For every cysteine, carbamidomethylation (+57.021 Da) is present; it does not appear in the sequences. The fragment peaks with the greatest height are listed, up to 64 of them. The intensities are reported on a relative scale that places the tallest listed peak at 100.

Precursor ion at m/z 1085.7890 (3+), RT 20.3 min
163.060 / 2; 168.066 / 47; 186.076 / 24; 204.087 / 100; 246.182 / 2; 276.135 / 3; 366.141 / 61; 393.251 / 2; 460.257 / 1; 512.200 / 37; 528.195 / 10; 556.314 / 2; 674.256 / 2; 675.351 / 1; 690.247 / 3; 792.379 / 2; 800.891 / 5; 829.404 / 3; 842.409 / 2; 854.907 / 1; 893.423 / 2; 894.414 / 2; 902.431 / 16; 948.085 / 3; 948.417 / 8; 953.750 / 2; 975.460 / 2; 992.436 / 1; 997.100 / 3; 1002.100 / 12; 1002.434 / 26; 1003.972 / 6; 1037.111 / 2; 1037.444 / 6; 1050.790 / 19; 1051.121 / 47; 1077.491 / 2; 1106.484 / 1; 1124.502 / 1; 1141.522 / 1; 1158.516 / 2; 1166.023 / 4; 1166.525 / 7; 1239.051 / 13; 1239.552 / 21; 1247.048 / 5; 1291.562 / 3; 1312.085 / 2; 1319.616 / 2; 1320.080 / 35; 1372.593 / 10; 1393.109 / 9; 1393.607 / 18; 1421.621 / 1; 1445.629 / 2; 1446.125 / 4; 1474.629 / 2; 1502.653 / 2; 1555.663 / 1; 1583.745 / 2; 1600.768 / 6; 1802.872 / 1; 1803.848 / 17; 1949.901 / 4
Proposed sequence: unidentified
Observed mass: 3254.345 Da

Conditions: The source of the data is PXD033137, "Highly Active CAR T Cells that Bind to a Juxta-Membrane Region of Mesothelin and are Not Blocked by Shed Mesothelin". Taxon: Homo sapiens. Shed MSLN isolated from ascites on an SS1P immunotoxin anti-MSLN affinity column (NHS-Sepharose), eluted at pH 3.0, fractionated, trypsin digested; LC-MS/MS on Orbitrap Fusion. The sample: extract: anti-MSLN affinity-purified shed MSLN, trypsin digest; fraction: fraction 3. The proteins underwent trypsin digestion. MS instrument: Orbitrap Fusion.